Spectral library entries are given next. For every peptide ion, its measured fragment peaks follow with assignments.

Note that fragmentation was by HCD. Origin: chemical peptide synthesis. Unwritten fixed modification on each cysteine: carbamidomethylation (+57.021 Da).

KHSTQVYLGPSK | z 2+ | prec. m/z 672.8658
608.82/100 [y11++]
1079.57/95 [y10]
388.22/73 [y4]
785.45/70
231.12/68
129.10/66 [y1-H2O]
664.37/49 [y6]
599.82/49 [b11++]
110.07/40 [immonium H]
171.08/32
266.16/31 [b2]
331.20/30 [y3]
641.32/28
1045.57/28
663.84/27
393.23/26
501.30/25 [y5]
233.13/24
147.11/22 [y1]
1046.56/22
225.10/22 [internal HS]
590.81/21 [b11-H2O++]
992.54/21 [y9]
101.07/19 [immonium Q]
1216.62/19 [y11]
1060.48/19
299.13/18
957.51/16 [b8]
530.75/15
655.34/15
578.80/13
640.82/13
618.77/12
130.09/12 [y1-NH3]
663.34/12
370.21/12 [y4-H2O]
640.32/11
1014.54/11 [b9]
234.14/11 [y2]
508.75/10
261.12/10
1061.54/9
874.46/9 [y8-NH3]
752.30/9
538.30/8
706.69/8
242.11/8 [internal GPS]
244.09/8
727.35/8
948.52/8
1199.60/8 [y11-NH3]
175.12/8
157.10/8
435.67/8
631.81/8
200.10/8
155.08/7 [internal GP]
526.76/7
255.00/7
629.31/7
700.35/7
457.30/7
753.41/7
1254.87/7
143.08/7
849.41/7
250.58/7
362.95/7
857.49/7
315.17/7
348.82/7
651.33/7
136.08/7 [immonium Y]
186.40/7
156.08/7
226.16/6
296.28/5
192.42/4
196.67/4
126.75/4
212.94/4
184.79/4
144.24/4
101.11/3 [a1]
Conf.: 0.99